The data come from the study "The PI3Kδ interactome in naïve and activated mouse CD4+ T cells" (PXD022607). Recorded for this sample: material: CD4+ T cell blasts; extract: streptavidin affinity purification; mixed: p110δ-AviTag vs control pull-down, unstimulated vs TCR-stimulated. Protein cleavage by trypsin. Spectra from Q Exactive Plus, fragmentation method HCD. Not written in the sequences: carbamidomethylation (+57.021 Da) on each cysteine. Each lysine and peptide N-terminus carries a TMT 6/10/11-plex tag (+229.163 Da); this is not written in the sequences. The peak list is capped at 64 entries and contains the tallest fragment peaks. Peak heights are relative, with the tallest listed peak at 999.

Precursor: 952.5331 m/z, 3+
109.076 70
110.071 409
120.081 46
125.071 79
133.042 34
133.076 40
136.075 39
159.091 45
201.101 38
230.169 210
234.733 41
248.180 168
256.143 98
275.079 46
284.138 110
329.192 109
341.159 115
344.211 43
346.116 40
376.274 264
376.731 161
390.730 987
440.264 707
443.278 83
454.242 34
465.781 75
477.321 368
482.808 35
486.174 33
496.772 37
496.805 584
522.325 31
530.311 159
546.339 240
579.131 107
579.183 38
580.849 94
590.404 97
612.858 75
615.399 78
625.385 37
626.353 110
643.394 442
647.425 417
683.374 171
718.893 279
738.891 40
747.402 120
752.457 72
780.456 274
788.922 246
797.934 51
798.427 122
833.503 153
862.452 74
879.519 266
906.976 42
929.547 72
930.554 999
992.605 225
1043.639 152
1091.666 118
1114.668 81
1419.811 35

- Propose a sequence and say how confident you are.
  NVSLHVLVCNAGTFALPWGLTK
ID confidence: very high

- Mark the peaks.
  376.274 (y(1)), 477.321 (y(2)), 590.404 (y(3)), 647.425 (y(4)), 833.503 (y(5)), 930.554 (y(6)), 465.781 (y(6)^2), 1043.639 (y(7)), 522.325 (y(7)^2), 1114.668 (y(8)), 1419.811 (y(11)), 344.211 (b(1)), 443.278 (b(2)), 530.311 (b(3)), 643.394 (b(4)), 780.456 (b(5)), 390.730 (b(5)^2), 879.519 (b(6)), 440.264 (b(6)^2), 992.605 (b(7)), 496.805 (b(7)^2), 1091.666 (b(8)), 546.339 (b(8)^2), 626.353 (b(9)^2), 683.374 (b(10)^2), 718.893 (b(11)^2), 747.402 (b(12)^2), 797.934 (b(13)^2), 906.976 (b(15)^2), 625.385 (b(4)-H2O), 738.891 (b(12)-NH3^2), 788.922 (b(13)-H2O^2), 862.452 (b(14)-H2O^2), 615.399 (a(4)), 752.457 (a(5)), 256.143 (int. PW-CO), 275.079 (int. CN), 284.138 (int. PW), 341.159 (int. PWG), 346.116 (int. CNA), 454.242 (int. LPWG), 110.071 (H immonium), 120.081 (F immonium), 133.042 (C(cam) immonium), 159.091 (W immonium), 230.169 (whole tag)

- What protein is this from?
  WW domain-containing oxidoreductase (Wwox, Q91WL8), residues 201 to 222.

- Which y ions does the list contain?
  y1, y2, y3, y4, y5, y6, y7, y8 and y11.

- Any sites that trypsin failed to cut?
  Missed cleavages: none.

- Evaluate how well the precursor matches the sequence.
  Using the theoretical m/z of 952.5384, one obtains an error of -5.6 ppm.